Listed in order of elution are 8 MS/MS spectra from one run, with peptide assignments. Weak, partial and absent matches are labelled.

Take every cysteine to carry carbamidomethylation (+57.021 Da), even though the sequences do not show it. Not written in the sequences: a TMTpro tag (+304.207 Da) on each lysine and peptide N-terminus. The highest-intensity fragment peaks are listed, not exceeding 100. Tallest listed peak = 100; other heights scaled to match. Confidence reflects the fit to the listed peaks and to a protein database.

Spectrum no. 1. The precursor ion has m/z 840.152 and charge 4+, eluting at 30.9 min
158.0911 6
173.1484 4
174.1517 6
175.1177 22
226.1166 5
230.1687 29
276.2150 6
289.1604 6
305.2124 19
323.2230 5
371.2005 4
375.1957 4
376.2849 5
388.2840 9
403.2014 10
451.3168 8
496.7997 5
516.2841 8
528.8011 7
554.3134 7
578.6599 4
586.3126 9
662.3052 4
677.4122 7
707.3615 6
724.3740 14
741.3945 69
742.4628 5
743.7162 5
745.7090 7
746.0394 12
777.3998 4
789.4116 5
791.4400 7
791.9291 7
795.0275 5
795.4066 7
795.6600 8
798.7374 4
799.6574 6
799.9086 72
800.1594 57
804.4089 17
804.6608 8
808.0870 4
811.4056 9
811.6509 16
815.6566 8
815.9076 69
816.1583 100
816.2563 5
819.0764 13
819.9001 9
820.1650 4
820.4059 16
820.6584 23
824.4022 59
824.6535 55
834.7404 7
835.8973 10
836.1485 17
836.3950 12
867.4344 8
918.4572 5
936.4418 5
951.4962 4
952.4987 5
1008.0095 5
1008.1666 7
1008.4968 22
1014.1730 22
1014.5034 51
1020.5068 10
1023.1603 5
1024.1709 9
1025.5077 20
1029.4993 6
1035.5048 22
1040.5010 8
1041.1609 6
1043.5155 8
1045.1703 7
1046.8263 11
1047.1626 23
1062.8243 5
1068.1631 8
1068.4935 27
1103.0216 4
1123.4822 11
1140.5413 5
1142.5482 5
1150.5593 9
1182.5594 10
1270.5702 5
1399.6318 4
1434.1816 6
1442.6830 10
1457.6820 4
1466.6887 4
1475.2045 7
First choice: GM(+15.99)KDDKEEEEDGTGS(+79.97)PQLNNR
Confidence: 0.95
Protein: Beta-arrestin-1 (ARRB1, P49407) | Residues: 398-418 | Stretches of unproven order: G1-D4, K6-E10, G12-S15, P16-Q17
Ions assigned: 158.0911 -> y1-NH3; 175.1177 -> y1; 289.1604 -> y2; 305.2124 -> whole tag; 371.2005 -> y6++; 403.2014 -> y3; 516.2841 -> y4; 528.8011 -> b4++; 586.3126 -> b5++; 707.3615 -> b10+++; 724.3740 -> y6-NH3; 741.3945 -> y6; 745.7090 -> b11+++; 746.0394 -> b11+++ isotope; 815.6566 -> prec-H3PO4++++; 835.8973 -> prec-NH3++++; 836.1485 -> prec-NH3++++ isotope; 836.3950 -> prec-NH3++++ 2nd isotope; 867.4344 -> y8-H3PO4; 1025.5077 -> y10-H3PO4; 1123.4822 -> y10

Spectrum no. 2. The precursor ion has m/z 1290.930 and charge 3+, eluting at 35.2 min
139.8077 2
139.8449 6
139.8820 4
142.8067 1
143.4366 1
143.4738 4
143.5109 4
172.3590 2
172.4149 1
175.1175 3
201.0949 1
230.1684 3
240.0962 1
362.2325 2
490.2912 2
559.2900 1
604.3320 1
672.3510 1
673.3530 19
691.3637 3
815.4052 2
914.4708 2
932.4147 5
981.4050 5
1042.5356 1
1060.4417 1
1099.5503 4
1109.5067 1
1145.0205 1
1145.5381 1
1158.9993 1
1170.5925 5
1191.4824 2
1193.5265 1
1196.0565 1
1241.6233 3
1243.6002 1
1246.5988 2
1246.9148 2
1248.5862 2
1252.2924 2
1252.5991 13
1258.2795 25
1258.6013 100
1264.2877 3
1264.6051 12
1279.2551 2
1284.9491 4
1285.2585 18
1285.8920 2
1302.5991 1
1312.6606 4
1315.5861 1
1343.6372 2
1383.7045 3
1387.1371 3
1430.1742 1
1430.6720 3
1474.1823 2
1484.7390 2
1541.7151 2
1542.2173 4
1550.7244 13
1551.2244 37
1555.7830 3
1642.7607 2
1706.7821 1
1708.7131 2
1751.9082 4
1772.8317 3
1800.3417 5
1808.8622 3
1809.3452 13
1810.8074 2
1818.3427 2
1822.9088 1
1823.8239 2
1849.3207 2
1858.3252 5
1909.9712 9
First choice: GGAGGS(+79.97)PGSSSGSGSSREDSAPVATAAAAGQVQQQQQR
Confidence: 0.50
Other contenders: GGAGGSPGS(+79.97)SSGSGSSREDSAPVATAAAAGQVQQQQQR (confidence 0.25); GGAGGSPGSS(+79.97)SGSGSSREDSAPVATAAAAGQVQQQQQR (confidence 0.05); GGAGGSPGSSS(+79.97)GSGSSREDSAPVATAAAAGQVQQQQQR (confidence 0.05); another sequence or form (confidence 0.15)
Protein: Protein phosphatase 1 regulatory subunit 14C (PPP1R14C, Q8TAE6) | Residues: 28-65
Ions assigned (best match): 175.1175 -> y1; 362.2325 -> b1; 490.2912 -> b3; 559.2900 -> y4; 604.3320 -> b5; 673.3530 -> b6-H3PO4; 815.4052 -> y6; 914.4708 -> y7; 932.4147 -> b19-H3PO4++; 981.4050 -> b19++; 1042.5356 -> y8; 1060.4417 -> b21++; 1099.5503 -> y9; 1109.5067 -> b23-H3PO4++; 1145.0205 -> b24-H3PO4++; 1145.5381 -> b12-H3PO4; 1170.5925 -> y10; 1241.6233 -> y11; 1258.2795 -> prec-H3PO4+++; 1285.2585 -> prec-NH3+++; 1312.6606 -> y12; 1315.5861 -> b27++; 1383.7045 -> y13; 1430.1742 -> y29++; 1430.6720 -> y29++ isotope; 1484.7390 -> y14; 1541.7151 -> y32-H2O++; 1542.2173 -> y32-NH3++; 1550.7244 -> y32++; 1551.2244 -> y32++ isotope; 1555.7830 -> y15; 1751.9082 -> y17; 1909.9712 -> y19

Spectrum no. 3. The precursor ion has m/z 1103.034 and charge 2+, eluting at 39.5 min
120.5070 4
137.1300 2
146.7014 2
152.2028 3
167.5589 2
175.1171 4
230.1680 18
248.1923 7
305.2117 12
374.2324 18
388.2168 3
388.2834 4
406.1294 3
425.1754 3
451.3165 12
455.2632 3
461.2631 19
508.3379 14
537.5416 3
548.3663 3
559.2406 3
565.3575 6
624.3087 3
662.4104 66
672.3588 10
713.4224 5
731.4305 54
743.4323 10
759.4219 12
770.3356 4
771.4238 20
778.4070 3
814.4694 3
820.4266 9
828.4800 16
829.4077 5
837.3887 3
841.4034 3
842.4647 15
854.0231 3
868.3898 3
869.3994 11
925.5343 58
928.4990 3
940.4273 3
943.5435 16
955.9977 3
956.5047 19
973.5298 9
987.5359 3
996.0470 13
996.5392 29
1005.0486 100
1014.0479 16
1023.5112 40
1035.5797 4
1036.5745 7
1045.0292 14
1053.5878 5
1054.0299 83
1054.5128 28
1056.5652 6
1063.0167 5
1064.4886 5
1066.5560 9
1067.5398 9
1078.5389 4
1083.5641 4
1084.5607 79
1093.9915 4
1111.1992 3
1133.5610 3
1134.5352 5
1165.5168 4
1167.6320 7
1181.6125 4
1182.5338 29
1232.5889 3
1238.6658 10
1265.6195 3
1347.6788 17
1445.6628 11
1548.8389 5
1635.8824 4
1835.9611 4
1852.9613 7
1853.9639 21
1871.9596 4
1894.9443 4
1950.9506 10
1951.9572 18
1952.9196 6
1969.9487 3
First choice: S(+79.97)SPNVANQPPS(+79.97)PGGK
Confidence: 0.85
Other contenders: SS(+79.97)PNVANQPPS(+79.97)PGGK (confidence 0.15)
Stretches of unproven order: S1-S2, P3-N4, N7-Q8
Ions assigned (best match): 305.2117 -> whole tag; 451.3165 -> y1; 461.2631 -> b2-H3PO4; 508.3379 -> y2; 559.2406 -> b2; 565.3575 -> y3; 624.3087 -> y9-H2O++; 662.4104 -> y4; 672.3588 -> b4-H3PO4; 731.4305 -> y5-H3PO4; 770.3356 -> b4; 771.4238 -> b5-H3PO4; 828.4800 -> y6-H3PO4; 829.4077 -> y5; 841.4034 -> a5; 842.4647 -> b6-H3PO4; 869.3994 -> b5; 925.5343 -> y7-H3PO4; 956.5047 -> b7-H3PO4; 1023.5112 -> y7; 1053.5878 -> y8-H3PO4; 1054.0299 -> prec-H3PO4++; 1084.5607 -> b8-H3PO4; 1133.5610 -> y8-H2O; 1134.5352 -> y8-NH3; 1165.5168 -> b8-NH3; 1167.6320 -> y9-H3PO4; 1181.6125 -> b9-H3PO4; 1182.5338 -> b8; 1238.6658 -> y10-H3PO4; 1265.6195 -> y9; 1445.6628 -> b11-H3PO4; 1548.8389 -> y13-H3PO4

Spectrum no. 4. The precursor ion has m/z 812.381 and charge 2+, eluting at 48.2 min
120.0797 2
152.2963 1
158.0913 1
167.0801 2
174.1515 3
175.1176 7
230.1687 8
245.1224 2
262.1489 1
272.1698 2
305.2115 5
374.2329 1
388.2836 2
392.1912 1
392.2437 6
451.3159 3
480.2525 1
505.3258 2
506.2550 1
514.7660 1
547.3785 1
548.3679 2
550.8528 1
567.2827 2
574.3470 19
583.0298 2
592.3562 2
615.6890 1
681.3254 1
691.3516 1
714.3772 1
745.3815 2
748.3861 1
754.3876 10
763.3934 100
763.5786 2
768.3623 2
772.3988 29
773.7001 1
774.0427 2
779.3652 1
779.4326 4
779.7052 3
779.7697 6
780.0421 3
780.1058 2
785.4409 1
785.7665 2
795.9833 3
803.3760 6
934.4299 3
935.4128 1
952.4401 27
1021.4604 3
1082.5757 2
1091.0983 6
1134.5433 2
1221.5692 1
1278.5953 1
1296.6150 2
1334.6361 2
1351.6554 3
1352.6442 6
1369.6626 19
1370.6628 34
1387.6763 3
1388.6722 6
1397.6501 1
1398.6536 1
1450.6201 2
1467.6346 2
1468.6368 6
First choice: SLS(+79.97)PSSNSAFSR
Confidence: 0.99
Protein: Junctional cadherin 5-associated protein (JCAD, Q9P266) | Residues: 755-766 | Stretches of unproven order: P4-S5, A9-F10
Ions assigned: 120.0797 -> Imm-F; 158.0913 -> y1-NH3; 175.1176 -> y1; 245.1224 -> y2-NH3; 262.1489 -> y2; 305.2115 -> whole tag; 392.1912 -> y3-NH3; 392.2437 -> b1; 480.2525 -> y4; 505.3258 -> b2; 567.2827 -> y5; 574.3470 -> b3-H3PO4; 681.3254 -> y6; 763.3934 -> prec-H3PO4++; 768.3623 -> y7; 803.3760 -> prec-H2O++; 934.4299 -> y9-H2O; 935.4128 -> y9-NH3; 952.4401 -> y9; 1021.4604 -> y10-H3PO4; 1134.5433 -> y11-H3PO4

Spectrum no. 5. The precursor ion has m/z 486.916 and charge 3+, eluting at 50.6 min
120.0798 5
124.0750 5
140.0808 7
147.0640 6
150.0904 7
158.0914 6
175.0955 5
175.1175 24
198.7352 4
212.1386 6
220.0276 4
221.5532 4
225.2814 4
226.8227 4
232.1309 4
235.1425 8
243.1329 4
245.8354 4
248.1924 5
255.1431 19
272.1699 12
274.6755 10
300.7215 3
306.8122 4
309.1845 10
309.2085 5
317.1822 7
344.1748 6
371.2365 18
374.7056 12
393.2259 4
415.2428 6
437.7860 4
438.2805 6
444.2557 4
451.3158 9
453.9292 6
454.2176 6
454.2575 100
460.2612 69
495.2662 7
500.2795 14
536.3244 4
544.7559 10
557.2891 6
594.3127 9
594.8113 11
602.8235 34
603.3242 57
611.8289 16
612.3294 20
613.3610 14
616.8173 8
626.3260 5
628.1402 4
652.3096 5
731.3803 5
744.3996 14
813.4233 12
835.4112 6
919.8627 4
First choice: SRS(+79.97)MLEVPR
Confidence: 0.95
Stretches of unproven order: S1-R2
Ions assigned: 158.0914 -> y1-NH3; 175.1175 -> y1; 255.1431 -> y2-NH3; 272.1699 -> y2; 274.6755 -> b2++; 309.1845 -> b3-H3PO4++; 371.2365 -> y3; 374.7056 -> b4-H3PO4++; 454.2575 -> prec-H3PO4+++; 500.2795 -> y4; 544.7559 -> b6++; 613.3610 -> y5; 744.3996 -> y6; 813.4233 -> y7-H3PO4

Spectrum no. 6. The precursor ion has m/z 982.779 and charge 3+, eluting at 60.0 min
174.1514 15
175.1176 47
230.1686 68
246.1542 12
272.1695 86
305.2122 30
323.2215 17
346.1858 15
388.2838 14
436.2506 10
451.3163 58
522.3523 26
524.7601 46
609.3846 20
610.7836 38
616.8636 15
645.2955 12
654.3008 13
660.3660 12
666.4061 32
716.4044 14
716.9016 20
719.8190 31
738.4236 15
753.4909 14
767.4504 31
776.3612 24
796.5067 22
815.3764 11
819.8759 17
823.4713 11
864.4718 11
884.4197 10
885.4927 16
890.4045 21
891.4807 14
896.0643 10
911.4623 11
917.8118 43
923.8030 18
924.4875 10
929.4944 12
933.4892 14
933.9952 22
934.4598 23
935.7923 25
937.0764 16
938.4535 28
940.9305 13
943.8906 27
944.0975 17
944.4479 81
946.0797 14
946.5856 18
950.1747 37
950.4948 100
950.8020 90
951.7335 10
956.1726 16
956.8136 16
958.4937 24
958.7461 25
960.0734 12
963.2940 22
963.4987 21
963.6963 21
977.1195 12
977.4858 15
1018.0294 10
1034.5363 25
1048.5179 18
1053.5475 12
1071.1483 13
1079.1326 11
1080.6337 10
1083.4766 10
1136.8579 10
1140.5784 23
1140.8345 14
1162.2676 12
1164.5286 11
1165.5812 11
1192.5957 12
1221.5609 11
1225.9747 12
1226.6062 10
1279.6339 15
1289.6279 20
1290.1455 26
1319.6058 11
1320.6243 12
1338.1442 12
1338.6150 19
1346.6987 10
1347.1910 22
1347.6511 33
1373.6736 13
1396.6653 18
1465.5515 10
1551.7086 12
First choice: RDDIEDGDSMISSATS(+79.97)DTGSAK
Confidence: 0.70
Other contenders: RDDIEDGDSMISSAT(+79.97)SDTGSAK (confidence 0.20); RDDIEDGDSMISS(+79.97)ATSDTGSAK (confidence 0.05)
Ions assigned (best match): 305.2122 -> whole tag; 346.1858 -> b3++; 451.3163 -> y1; 522.3523 -> y2; 524.7601 -> b6++; 609.3846 -> y3; 610.7836 -> b8++; 645.2955 -> b9-H2O++; 654.3008 -> b9++; 666.4061 -> y4; 719.8190 -> b10++; 767.4504 -> y5; 776.3612 -> b11++; 819.8759 -> b12++; 864.4718 -> y6-H2O; 890.4045 -> b14-NH3++; 933.4892 -> b5; 1048.5179 -> b6; 1221.5609 -> y9; 1551.7086 -> b11

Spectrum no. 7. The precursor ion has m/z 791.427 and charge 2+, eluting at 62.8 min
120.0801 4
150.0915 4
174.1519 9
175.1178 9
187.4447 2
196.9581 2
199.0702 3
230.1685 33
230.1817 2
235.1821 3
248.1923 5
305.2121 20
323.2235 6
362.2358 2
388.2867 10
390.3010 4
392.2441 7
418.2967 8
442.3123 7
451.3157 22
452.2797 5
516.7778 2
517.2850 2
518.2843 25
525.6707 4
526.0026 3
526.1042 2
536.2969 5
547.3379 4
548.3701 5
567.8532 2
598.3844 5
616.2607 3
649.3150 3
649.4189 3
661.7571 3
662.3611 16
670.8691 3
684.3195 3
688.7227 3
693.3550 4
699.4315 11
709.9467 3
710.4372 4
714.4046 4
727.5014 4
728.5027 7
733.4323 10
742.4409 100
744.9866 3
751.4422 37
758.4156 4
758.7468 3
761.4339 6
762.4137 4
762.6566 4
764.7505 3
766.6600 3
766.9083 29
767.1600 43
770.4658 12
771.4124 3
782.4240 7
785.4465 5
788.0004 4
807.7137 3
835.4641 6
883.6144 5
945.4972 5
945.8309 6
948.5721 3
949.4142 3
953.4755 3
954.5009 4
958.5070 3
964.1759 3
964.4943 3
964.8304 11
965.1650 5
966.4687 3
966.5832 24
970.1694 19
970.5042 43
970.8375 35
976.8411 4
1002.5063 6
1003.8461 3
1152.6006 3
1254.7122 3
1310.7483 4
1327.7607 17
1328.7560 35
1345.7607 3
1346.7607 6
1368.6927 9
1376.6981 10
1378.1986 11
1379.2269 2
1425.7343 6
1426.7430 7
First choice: SGS(+79.97)PVATFK
Confidence: 0.99
Stretches of unproven order: G2-S3, P4-V5
Ions assigned: 120.0801 -> Imm-F; 305.2121 -> whole tag; 392.2441 -> b1; 451.3157 -> y1; 518.2843 -> b3-H3PO4; 598.3844 -> y2; 616.2607 -> b3; 699.4315 -> y3; 714.4046 -> b5-H3PO4; 742.4409 -> prec-H3PO4++; 770.4658 -> y4; 782.4240 -> prec-H2O++; 785.4465 -> b6-H3PO4; 948.5721 -> y6-H2O; 966.5832 -> y6

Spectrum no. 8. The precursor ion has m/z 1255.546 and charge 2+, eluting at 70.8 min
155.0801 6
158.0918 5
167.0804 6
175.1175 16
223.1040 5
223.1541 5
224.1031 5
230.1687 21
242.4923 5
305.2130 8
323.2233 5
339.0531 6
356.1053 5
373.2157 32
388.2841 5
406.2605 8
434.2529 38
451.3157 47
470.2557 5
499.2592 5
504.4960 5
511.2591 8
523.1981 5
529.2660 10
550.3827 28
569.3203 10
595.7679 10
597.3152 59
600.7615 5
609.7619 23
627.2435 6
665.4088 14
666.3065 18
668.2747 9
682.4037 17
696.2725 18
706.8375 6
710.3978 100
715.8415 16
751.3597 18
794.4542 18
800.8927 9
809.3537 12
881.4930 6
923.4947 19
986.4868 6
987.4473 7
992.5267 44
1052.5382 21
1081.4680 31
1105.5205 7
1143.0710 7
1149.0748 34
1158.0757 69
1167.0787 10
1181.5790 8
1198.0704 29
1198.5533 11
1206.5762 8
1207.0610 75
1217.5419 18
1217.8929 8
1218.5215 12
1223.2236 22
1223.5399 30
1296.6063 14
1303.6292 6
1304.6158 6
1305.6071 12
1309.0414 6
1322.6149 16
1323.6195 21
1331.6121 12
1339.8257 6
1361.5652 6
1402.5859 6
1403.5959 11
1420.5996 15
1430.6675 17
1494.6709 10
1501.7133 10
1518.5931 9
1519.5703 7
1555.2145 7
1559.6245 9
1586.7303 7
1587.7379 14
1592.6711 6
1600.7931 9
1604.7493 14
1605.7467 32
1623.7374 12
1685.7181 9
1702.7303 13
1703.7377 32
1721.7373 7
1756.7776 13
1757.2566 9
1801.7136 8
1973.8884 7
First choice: EYIPGQPPLSQSS(+79.97)DSS(+79.97)PTR
Confidence: 0.25
Other contenders: EYIPGQPPLS(+79.97)QSSDSS(+79.97)PTR (confidence 0.20); EYIPGQPPLSQS(+79.97)SDSS(+79.97)PTR (confidence 0.20); EYIPGQPPLSQSS(+79.97)DS(+79.97)SPTR (confidence 0.10); another sequence or form (confidence 0.25)
Ions assigned (best match): 158.0918 -> y1-NH3; 175.1175 -> y1; 305.2130 -> whole tag; 373.2157 -> y3; 406.2605 -> a1; 434.2529 -> b1; 529.2660 -> y5-H3PO4; 569.3203 -> a2; 597.3152 -> b2; 627.2435 -> y5; 682.4037 -> a3; 710.3978 -> b3; 992.5267 -> b6; 1420.5996 -> y13-H3PO4; 1702.7303 -> y16-H3PO4

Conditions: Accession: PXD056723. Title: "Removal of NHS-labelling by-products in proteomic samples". The study's record names Homo sapiens and Bos taurus. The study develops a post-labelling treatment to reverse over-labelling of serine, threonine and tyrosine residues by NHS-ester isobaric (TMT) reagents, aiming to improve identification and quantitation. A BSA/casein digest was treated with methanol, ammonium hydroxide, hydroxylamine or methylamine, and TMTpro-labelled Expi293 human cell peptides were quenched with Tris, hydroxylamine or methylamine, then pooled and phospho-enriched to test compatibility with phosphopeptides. Experimental condition: strain: Expi293; material: cell line tryptic peptides; treatment: pooled quench conditions; extract: phosphopeptide enriched (Zr IMAC); pooled channels: Tris, hydroxylamine, methylamine quench. enzyme=trypsin. Instrument used: Orbitrap Ascend. Fragmentation used: HCD.